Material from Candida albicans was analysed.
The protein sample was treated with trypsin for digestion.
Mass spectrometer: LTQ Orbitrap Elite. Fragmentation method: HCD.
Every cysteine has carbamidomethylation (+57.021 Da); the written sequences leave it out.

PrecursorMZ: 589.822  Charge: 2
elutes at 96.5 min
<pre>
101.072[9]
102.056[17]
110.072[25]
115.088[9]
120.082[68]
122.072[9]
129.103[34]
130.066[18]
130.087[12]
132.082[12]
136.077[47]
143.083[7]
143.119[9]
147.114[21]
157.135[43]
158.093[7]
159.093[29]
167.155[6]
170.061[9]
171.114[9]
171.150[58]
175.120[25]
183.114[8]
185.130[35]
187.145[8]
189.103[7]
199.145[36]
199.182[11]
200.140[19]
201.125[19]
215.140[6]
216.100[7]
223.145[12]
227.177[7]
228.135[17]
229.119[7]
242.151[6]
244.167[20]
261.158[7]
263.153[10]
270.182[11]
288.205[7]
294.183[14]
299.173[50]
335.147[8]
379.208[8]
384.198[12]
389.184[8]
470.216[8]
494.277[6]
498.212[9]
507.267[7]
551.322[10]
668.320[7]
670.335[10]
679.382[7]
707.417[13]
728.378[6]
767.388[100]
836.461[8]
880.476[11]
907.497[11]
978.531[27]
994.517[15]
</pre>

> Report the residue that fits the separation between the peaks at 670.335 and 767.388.
Gap of 97.053 observed, consistent with residue mass 97.053 for proline (P).

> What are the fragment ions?
y1 175.12, y3 379.21, y4 507.27, y5 670.34, y6 767.39, y6²⁺ 384.20, y7 880.48, y8 994.52, b2 185.13, b3 299.17, y1-NH3 158.09, a2 157.14, int(PYQ) 389.18, imm(Q) 101.07, imm(F) 120.08, imm(Y) 136.08

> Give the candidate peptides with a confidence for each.
1) ALNLPYQFGR: 0.99
Likely co-fragmented peptide: VVAAEGVGSLFK (2+), giving y1 147.11, b2 199.15, b3 270.18, y2 294.18, y5 551.32, y7 707.42, y8 836.46, y9 907.50, y10 978.53